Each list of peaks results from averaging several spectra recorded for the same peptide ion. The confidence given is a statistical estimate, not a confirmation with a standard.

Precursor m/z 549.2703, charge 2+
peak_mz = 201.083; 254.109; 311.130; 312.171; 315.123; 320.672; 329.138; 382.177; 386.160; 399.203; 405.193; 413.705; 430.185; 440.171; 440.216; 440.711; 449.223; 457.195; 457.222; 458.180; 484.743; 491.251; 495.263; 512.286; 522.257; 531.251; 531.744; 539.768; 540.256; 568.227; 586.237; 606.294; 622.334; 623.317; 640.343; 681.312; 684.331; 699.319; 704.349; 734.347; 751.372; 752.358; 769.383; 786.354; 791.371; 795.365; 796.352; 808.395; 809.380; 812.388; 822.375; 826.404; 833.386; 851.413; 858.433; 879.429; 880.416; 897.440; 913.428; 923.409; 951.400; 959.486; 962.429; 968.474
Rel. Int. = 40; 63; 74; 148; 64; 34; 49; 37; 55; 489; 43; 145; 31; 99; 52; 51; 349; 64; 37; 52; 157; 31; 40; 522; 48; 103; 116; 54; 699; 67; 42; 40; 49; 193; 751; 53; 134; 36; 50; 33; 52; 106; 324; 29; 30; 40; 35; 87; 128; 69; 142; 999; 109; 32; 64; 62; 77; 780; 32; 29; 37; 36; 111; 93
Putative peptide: EAAGEQLSHR, 0.99
Modifications: none
Intensity explained: 83%
Residues whose order the peaks leave open: none
Peaks accounted for:
| m/z | ion |
|---|---|
| 312.171 | y2 |
| 399.203 | y3 |
| 512.286 | y4 |
| 640.343 | y5 |
| 320.672 | y5^2 |
| 769.383 | y6 |
| 826.404 | y7 |
| 413.705 | y7^2 |
| 897.440 | y8 |
| 449.223 | y8^2 |
| 968.474 | y9 |
| 484.743 | y9^2 |
| 201.083 | b2 |
| 329.138 | b4 |
| 458.180 | b5 |
| 586.237 | b6 |
| 699.319 | b7 |
| 786.354 | b8 |
| 923.409 | b9 |
| 382.177 | y3-NH3 |
| 495.263 | y4-NH3 |
| 622.334 | y5-H2O |
| 623.317 | y5-NH3 |
| 751.372 | y6-H2O |
| 752.358 | y6-NH3 |
| 808.395 | y7-H2O |
| 809.380 | y7-NH3 |
| 405.193 | y7-NH3^2 |
| 879.429 | y8-H2O |
| 880.416 | y8-NH3 |
| 440.216 | y8-H2O^2 |
| 440.711 | y8-NH3^2 |
| 254.109 | b3-H2O |
| 311.130 | b4-H2O |
| 440.171 | b5-H2O |
| 568.227 | b6-H2O |
| 681.312 | b7-H2O |
| 430.185 | a5 |
| 540.256 | precursor-H2O^2 |
| 315.123 | int(GEQ) |
| 386.160 | int(AGEQ) |

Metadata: Organism(s): Zea mays. Fragmentation was done with CID.